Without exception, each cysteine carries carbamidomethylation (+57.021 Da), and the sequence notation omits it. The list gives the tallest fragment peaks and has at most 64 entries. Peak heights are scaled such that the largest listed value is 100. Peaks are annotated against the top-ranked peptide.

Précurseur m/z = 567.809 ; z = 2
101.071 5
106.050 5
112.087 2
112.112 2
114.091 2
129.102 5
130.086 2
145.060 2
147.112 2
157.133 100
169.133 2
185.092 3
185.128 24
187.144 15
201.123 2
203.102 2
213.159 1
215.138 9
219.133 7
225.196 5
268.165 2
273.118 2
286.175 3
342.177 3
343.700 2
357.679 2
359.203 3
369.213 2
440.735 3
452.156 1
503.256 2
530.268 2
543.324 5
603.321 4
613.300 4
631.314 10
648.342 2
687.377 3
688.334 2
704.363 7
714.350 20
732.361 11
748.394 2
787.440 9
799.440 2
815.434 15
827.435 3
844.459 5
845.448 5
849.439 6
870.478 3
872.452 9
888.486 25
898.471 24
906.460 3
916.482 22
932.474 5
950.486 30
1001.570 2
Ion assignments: 157.133 is a2+; 950.486 is y9+; 888.486 is a9+; 898.471 is b9-H2O+; 185.128 is b2+; 916.482 is b9+; 187.144 is internal-IT-CO; 815.434 is b8+; 215.138 is internal-IT; 787.440 is a8+; 219.133 is y2+; 849.439 is y8+; 106.050 is y1+; 543.324 is b5+; 932.474 is y9-H2O+; 101.071 is Q immonium; 286.175 is b3+; 359.203 is internal-TTR; 185.092 is internal-TT-H2O; 687.377 is b7+; 203.102 is internal-TT; 748.394 is y7+; 201.123 is y2-H2O+; 268.165 is b3-H2O+; 273.118 is internal-SGQ; 145.060 is internal-SG; 112.087 is R-NH3 immonium; 369.213 is b4-H2O+
Proposed peptide: AITTRSGQTLS (99%)
Elemental formula: C46H83N15O18
Bonds covered: 8 of 10

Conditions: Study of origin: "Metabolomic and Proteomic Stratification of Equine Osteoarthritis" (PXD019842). The biological source of the sample is Equus caballus. Conditions of this sample: material: synovial fluid; extract: ProteoMiner depleted. Digestion: trypsin. Acquired on Q Exactive.